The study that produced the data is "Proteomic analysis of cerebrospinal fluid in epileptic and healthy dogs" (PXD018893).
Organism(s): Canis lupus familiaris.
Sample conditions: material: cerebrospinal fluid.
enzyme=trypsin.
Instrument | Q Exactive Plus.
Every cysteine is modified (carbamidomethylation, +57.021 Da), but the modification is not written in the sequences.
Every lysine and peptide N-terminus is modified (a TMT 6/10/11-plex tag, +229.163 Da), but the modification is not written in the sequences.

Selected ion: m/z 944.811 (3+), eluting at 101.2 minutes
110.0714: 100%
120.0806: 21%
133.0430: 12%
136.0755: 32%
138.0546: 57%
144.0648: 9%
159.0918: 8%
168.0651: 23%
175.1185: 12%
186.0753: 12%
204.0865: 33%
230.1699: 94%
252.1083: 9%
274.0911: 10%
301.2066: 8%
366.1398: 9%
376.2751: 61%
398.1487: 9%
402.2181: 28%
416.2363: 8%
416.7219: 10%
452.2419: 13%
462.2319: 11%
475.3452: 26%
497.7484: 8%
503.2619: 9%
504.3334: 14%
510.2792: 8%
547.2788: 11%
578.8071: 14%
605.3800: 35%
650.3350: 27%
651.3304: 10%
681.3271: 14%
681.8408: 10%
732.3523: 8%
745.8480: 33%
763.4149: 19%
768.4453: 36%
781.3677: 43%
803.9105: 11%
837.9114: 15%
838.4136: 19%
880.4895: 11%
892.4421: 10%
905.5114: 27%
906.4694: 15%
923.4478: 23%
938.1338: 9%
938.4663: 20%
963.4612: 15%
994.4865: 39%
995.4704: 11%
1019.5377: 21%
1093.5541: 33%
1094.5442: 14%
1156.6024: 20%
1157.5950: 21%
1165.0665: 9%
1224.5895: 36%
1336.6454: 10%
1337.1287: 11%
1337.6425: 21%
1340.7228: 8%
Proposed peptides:
#1 GDVFTCSVMHEALHNHYTQK (very likely, 90%)
Mods: only the fixed ones
Molecular formula: C118[13C]8H192N32[15N]2O36S2
Monoisotopic mass: 2831.3889 Da
Backbone bonds with an ion: 10 of 19
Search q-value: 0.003
Measured neutral mass: 2831.411 Da
Fragment assignments: 110.07: immonium H | 120.08: immonium F | 133.04: immonium C(cam) | 136.08: immonium Y | 230.17: tag ion | 376.28: y1+ | 398.15: internal MHE | 402.22: b2+ | 504.33: y2+ | 510.28: y6++ | 578.81: y7++ | 605.38: y3+ | 768.45: y4+ | 803.91: y11++ | 905.51: y5+ | 1019.54: y6+ | 1156.60: y7+ | 1340.72: y9+